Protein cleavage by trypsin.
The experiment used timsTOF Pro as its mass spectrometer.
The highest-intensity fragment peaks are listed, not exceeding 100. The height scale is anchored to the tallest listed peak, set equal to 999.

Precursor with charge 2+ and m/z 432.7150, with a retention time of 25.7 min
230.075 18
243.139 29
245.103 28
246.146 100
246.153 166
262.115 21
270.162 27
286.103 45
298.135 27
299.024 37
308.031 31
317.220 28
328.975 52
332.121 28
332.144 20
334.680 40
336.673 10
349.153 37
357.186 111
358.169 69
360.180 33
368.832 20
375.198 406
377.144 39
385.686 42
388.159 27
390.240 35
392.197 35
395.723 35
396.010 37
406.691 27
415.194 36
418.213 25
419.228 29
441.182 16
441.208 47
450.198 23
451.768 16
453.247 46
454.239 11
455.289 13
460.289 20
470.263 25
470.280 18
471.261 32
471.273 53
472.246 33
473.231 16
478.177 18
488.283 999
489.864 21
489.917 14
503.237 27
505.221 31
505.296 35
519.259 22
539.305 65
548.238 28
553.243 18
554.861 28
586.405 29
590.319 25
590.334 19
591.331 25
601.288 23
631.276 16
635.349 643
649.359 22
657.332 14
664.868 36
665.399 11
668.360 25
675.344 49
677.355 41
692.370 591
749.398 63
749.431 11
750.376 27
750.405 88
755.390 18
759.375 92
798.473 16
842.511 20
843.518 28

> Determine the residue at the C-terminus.
Arginine [R].

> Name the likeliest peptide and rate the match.
DGGFLEAR
Chance of being right: 99%

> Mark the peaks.
230.075	b3
246.153	y2
349.153	a4
357.186	y3-H2O
358.169	y3-NH3
375.198	y3
377.144	b4
471.261	y4-NH3
488.283	y4
635.349	y5
675.344	y6-NH3
692.370	y6
749.398	y7